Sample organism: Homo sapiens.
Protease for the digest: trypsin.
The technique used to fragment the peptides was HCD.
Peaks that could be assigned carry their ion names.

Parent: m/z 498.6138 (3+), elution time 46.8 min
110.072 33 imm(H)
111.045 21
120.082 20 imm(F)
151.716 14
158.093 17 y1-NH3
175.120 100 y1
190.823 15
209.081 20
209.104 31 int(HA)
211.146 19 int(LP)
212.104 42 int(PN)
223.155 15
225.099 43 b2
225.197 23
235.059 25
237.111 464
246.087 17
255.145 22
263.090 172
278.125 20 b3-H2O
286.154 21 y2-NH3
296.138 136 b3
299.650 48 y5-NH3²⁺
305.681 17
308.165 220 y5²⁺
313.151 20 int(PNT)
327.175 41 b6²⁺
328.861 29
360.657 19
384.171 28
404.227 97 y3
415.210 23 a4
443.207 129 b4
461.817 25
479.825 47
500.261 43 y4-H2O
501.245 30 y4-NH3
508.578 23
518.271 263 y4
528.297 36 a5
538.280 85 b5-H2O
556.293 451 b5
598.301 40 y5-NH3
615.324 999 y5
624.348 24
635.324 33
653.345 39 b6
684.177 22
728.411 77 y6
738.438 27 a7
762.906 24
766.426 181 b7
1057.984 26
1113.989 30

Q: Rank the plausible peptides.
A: SHAFLPIIPNTQR, very high, 99%

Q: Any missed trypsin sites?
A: Count: 0.

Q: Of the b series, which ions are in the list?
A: b2, b3, b4, b5, b6 and b7.

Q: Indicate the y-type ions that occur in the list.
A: y1, y3, y4, y5 and y6.

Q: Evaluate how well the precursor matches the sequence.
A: The m/z calculates to 498.6123, so the error is +3.0 ppm.